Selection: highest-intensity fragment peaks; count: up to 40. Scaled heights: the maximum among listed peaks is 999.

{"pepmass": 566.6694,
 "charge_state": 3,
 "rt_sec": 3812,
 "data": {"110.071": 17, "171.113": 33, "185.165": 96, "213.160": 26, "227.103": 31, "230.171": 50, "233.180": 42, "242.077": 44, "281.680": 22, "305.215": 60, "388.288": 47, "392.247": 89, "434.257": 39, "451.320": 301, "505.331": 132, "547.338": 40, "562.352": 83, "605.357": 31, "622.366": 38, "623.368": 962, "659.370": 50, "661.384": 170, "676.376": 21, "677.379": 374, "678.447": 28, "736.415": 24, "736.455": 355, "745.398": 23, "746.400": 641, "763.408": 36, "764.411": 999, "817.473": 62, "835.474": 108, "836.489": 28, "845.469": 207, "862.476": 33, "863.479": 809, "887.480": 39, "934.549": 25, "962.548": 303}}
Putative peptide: [TMTpro]-SIGDSVVIGDK[TMTpro] - high
Chemical formula: C62[13C]14H130N14[15N]4O24; Calculated monoisotopic mass: 1696.9856 Da; Backbone bonds with an ion: 9 of 10; From protein: Inositol 1,4,5-trisphosphate-gated calcium channel ITPR1 (Itpr1, P29994); Observed mass: 1696.986 Da
Peak identities:
764.411,b5
623.368,y3
863.479,b6
746.400,b5-H2O
677.379,b4
736.455,y4
962.548,b7
451.320,y1
845.469,b6-H2O
505.331,b2
185.165,internal VI-CO
392.247,b1
562.352,b3
305.215,whole tag
659.370,b4-H2O
171.113,internal IG
605.357,y3-H2O
213.160,internal VI
934.549,a7
736.415,a5

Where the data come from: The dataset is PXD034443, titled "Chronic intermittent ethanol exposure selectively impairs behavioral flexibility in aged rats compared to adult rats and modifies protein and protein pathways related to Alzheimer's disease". The sample is from Rattus norvegicus. Experimental condition: material: hippocampus; time: aged (70 weeks old at start); tmt mix: ethanol gavage and water gavage rats; fraction: 1. Enzyme: trypsin. The instrument in this experiment was Q Exactive HF.